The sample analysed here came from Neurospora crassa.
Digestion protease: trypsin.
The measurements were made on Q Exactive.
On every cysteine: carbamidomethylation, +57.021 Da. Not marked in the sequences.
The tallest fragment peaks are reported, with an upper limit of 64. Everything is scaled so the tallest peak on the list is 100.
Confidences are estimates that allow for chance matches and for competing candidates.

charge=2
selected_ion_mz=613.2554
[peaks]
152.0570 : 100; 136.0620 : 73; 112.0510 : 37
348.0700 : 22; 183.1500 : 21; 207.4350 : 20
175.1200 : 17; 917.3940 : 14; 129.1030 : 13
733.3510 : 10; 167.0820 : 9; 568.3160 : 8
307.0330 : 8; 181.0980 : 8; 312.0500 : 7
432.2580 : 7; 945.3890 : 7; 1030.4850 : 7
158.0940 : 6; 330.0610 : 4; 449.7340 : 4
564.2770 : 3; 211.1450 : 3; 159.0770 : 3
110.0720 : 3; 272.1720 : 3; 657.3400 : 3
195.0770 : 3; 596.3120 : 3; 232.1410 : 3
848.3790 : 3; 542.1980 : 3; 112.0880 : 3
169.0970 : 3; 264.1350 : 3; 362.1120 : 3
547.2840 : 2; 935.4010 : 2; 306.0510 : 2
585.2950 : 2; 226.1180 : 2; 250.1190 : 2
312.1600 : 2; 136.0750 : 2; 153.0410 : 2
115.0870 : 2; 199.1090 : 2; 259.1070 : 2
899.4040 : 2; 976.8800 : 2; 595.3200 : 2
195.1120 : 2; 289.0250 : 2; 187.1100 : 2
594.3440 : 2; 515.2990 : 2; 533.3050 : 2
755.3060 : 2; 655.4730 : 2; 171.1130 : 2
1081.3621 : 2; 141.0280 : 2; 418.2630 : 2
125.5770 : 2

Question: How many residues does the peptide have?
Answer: 11 residues.

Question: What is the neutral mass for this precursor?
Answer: 1224.496 Da, from (m/z − 1.00728) × 2.

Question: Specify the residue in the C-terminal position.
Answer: Residue: arginine (R).

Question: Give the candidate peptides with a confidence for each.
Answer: PIS[Phospho]DGEDTVGR
Est. probability: 99%

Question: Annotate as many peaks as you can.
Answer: a2 (183.1500) | y1 (175.1200) | y9-H3PO4 (917.3940) | y7 (733.3510) | y4 (432.2580) | y10-H3PO4 (1030.4850) | y1-NH3 (158.0940) | prec-H3PO4++ (564.2770) | b2 (211.1450) | y2 (232.1410) | y8 (848.3790) | immonium R-NH3 (112.0880) | y5 (547.2840)

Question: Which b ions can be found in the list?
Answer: b2.

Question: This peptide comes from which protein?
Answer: Myb transcription factor (NCU02315, V5ILL9), residues 211 to 221.

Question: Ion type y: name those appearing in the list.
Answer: y1, y2, y4, y5, y7 and y8.